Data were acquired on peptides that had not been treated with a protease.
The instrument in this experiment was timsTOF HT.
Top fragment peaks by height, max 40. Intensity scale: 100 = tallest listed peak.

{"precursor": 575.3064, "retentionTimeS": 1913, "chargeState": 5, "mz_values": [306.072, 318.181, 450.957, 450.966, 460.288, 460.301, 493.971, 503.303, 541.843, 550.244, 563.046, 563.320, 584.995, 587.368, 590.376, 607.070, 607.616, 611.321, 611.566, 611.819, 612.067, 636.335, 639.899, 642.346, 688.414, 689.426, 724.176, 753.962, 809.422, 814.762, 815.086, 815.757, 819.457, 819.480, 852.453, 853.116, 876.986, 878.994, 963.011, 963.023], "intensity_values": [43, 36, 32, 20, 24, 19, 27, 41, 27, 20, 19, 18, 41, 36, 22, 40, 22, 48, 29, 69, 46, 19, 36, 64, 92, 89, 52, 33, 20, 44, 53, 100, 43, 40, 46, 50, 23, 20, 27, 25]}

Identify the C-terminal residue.
The residue is tryptophan (W).

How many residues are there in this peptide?
24 amino acid residues.

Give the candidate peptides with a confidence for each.
- AEKRIKVEKPVVEMDGDEMTRIIW, near certain, 99%

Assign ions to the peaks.
y2 at 318.181; y4 at 587.368; y5 at 688.414; y6 at 819.457; b9++ at 541.843; b11++ at 639.899; b12++ at 689.426; b13++ at 753.962; b14++ at 819.480; b15++ at 876.986; b15+++ at 584.995; b17++ at 963.011; b17+++ at 642.346; b21+++ at 814.762; b22+++ at 852.453